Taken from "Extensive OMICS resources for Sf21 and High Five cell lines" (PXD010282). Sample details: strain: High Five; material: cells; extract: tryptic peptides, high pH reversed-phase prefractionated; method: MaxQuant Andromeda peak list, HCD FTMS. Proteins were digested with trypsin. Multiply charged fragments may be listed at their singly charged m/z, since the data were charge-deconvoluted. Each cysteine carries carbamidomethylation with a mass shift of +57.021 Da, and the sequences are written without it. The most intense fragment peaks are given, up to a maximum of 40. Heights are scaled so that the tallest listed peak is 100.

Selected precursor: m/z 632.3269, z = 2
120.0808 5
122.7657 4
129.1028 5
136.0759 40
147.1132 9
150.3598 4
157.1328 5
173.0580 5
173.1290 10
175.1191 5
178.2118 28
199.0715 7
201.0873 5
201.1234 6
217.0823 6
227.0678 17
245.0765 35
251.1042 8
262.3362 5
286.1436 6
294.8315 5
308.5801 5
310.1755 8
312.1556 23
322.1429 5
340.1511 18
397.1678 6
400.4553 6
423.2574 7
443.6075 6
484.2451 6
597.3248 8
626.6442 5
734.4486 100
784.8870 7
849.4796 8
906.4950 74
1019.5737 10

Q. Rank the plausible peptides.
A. EDIGDPTLLYK
Match confidence: very strong, 99%

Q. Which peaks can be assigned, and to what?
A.
147.1132 → y1
310.1755 → y2
423.2574 → y3
734.4486 → y6
849.4796 → y7
906.4950 → y8
1019.5737 → y9
245.0765 → b2
129.1028 → y1-H2O
227.0678 → b2-H2O
340.1511 → b3-H2O
397.1678 → b4-H2O
217.0823 → a2
136.0759 → Imm-Y